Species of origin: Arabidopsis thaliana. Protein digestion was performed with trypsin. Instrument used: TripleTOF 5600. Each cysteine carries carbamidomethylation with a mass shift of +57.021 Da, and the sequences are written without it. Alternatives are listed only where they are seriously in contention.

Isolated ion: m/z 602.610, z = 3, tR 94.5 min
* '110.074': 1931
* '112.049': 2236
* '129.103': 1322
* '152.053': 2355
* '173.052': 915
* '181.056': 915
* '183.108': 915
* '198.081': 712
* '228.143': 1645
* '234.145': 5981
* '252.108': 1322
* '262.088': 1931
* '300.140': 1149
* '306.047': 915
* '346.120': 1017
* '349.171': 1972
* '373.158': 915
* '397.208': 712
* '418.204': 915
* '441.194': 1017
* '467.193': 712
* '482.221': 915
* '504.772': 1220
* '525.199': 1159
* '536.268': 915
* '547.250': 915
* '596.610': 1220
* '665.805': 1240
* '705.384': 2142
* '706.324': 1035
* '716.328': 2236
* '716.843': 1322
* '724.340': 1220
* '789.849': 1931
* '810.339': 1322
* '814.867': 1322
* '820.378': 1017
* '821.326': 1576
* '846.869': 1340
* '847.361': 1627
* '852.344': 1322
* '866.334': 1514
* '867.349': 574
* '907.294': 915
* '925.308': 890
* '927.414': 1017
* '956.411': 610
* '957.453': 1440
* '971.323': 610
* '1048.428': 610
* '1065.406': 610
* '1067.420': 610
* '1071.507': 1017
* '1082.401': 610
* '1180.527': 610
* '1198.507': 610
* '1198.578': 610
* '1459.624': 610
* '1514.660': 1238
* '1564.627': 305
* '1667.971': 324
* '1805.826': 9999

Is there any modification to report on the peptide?
Yes. Present: oxidation on M3.

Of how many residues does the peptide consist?
A total of 16 residues.

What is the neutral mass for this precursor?
Subtract 1.00728 from the m/z and multiply the result by 3: 1804.808 Da.

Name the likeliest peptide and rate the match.
INM(+15.99)TCVNHDTGVVDSK
Match probability: 99%
Not ruled out: none in contention

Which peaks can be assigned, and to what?
1805.826  precursor
234.145  y2
716.328  y13++
705.384  y7
349.171  y3
110.074  imm H
789.849  y14++
847.361  y15++ isotope
957.453  y9
846.869  y15++
129.103  y1-H2O
814.867  y15-CH4SO++
665.805  y12++
596.610  precursor-H2O+++
1071.507  y10

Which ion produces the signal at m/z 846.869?
Ion: y15++. m/z: 846.869. Corresponds to the last 15 residues (NMTCVNHDTGVVDSK), charge 2+.

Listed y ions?
y2, y3, y7, y9, y10, y12, y13, y14 and y15.

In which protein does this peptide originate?
Ubiquitin-conjugating enzyme E2 variant 1C (UEV1C, Q9SJ44), residues 88 to 103; the same sequence is also encoded elsewhere (other genes: 2).